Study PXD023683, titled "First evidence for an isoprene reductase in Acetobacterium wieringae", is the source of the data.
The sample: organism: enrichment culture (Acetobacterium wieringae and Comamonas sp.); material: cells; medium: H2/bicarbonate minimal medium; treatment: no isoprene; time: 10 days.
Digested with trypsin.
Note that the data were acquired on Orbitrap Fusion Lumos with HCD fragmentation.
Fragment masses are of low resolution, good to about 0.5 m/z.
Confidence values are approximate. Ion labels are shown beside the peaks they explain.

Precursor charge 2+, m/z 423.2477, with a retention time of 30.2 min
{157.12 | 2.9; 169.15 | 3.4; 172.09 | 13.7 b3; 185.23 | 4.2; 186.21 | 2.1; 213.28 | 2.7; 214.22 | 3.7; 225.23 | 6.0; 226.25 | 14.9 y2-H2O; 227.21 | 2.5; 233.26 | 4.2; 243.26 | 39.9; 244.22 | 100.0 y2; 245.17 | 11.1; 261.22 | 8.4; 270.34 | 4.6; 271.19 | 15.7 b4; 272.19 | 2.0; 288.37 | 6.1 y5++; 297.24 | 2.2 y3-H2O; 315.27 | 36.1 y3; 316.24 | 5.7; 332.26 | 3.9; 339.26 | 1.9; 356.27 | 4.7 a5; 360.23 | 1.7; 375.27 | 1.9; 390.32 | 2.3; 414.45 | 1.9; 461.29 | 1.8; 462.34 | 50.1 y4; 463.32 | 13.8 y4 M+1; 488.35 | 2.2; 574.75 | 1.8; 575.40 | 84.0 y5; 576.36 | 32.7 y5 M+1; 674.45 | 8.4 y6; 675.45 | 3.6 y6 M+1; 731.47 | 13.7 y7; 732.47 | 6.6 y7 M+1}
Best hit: GGGVIFAPK
Estimated confidence: 99%
Theoretical neutral mass: 844.4807 Da; Bonds covered: 6 of 8; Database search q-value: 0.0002; Precursor neutral mass: 844.481 Da